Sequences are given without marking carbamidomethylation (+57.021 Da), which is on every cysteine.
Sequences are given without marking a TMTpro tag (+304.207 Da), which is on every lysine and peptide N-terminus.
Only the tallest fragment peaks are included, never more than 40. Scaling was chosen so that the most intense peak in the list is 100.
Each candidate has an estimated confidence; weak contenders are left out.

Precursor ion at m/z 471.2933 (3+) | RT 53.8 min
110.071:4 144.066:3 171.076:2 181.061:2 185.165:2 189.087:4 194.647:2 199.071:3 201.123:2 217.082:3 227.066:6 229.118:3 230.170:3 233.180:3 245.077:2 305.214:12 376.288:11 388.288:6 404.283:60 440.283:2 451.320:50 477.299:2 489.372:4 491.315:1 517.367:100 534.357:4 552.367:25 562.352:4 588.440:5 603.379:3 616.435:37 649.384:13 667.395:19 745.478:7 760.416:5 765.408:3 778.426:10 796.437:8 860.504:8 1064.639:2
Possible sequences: {"VLVEDTK": "near certain, 99%"}
PTMs: only the fixed ones; Elemental formula: C51[13C]14H112N10[15N]4O19; Mass error: +0.1 ppm; Neutral mass: 1410.858 Da; Residues whose order the peaks leave open: none
Assigned peaks: y1 at 451.320; y2 at 552.367; y3 at 667.395; y4 at 796.437; b1 at 404.283; b2 at 517.367; b3 at 616.435; b4 at 745.478; b5 at 860.504; y2-H2O at 534.357; y3-H2O at 649.384; y4-H2O at 778.426; a1 at 376.288; a2 at 489.372; a3 at 588.440; DT-CO internal at 189.087; DT-H2O internal at 199.071; VE-CO internal at 201.123; DT internal at 217.082; ED-H2O internal at 227.066; VE internal at 229.118; ED internal at 245.077; tag ion at 305.214

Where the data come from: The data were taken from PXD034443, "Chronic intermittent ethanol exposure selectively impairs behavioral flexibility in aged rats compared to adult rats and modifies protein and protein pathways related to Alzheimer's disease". The sample was prepared from Rattus norvegicus. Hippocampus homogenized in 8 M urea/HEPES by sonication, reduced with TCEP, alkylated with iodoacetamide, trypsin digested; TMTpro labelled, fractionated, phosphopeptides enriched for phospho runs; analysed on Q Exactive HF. Conditions of this sample: material: hippocampus; time: aged (70 weeks old at start); tmt mix: ethanol gavage and water gavage rats; fraction: 2. Enzymatic digestion was performed using trypsin. Spectra were acquired on Q Exactive HF.